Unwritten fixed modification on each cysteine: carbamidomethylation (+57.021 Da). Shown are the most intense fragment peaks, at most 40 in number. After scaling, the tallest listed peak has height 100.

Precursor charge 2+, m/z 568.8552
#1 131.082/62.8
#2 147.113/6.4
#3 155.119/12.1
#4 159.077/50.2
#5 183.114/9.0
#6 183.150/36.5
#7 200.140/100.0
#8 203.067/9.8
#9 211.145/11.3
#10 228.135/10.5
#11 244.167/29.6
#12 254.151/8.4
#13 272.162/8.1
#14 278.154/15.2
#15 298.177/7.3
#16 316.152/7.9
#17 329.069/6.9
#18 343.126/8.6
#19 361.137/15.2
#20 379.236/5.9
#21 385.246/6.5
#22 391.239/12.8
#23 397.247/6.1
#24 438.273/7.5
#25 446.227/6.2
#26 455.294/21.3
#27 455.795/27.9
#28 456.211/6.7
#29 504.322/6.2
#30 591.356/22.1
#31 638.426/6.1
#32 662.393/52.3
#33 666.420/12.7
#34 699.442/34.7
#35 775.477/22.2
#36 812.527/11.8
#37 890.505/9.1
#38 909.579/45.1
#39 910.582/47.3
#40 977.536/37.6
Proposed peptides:
  NIPISVIGVPK (near certain)
Elemental formula: C53H93N13O14
Matched intensity: 41%
Cleavages seen: 5 of 10
Protein match: Probable ATP-dependent 6-phosphofructokinase (PBANKA_0816400, A0A509AID9)
Residues: 260-270
Neutral mass: 1135.696 Da
Peak identities:
mz,ion
147.113,y1
200.140,a2
228.135,b2
244.167,y2
254.151,internal-GVP
298.177,internal-PIS
397.247,internal-PISV
438.273,b4
455.294,y9(2+)
699.442,y7
812.527,y8
909.579,y9
910.582,y9 M+1
Probable co-eluting peptide: SASDIASIIMK, 2+, precursor 568.30. Ions: b2 159.077, y2 278.154, b4 361.137, y3 391.239, y4 504.322, y5 591.356, y6 662.393, y7 775.477, y8 890.505, y9 977.536

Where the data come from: Source species: Plasmodium berghei ANKA. Conditions of this sample: strain: ANKA. enzyme=trypsin. Run on Orbitrap Fusion Lumos.